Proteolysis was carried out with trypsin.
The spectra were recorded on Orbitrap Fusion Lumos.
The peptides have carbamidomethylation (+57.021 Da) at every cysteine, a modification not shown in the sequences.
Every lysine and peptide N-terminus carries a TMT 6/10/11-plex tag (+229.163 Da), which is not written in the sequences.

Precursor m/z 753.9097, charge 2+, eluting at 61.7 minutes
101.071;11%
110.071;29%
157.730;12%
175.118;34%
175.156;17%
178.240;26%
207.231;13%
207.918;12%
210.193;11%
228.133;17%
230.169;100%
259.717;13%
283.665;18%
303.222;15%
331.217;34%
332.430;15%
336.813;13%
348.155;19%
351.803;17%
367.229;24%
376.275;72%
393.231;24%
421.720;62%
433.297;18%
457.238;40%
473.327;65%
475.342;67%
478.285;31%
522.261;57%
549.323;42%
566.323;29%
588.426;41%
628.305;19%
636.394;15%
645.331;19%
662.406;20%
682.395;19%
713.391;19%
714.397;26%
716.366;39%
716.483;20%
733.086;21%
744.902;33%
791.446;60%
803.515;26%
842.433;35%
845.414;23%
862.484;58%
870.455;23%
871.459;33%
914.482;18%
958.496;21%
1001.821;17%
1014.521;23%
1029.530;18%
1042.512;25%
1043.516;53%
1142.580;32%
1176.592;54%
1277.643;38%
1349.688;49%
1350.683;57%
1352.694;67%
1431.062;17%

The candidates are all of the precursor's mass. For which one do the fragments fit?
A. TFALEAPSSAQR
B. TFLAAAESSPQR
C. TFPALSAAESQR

TFALEAPSSAQR (A). b and y ion matches: 13 for A, 7 for B and 5 for C.

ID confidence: 99%
Peak identities:
| m/z | ion |
|---|---|
| 101.071 | Q immonium |
| 175.118 | y1 |
| 230.169 | intact tag |
| 303.222 | a1 |
| 331.217 | b1 |
| 478.285 | b2 |
| 549.323 | b3 |
| 628.305 | y6-NH3 |
| 645.331 | y6 |
| 662.406 | b4 |
| 716.366 | y7 |
| 744.902 | p-H2O++ |
| 791.446 | b5 |
| 845.414 | y8 |
| 862.484 | b6 |
| 958.496 | y9 |
| 1029.530 | y10 |
| 1176.592 | y11 |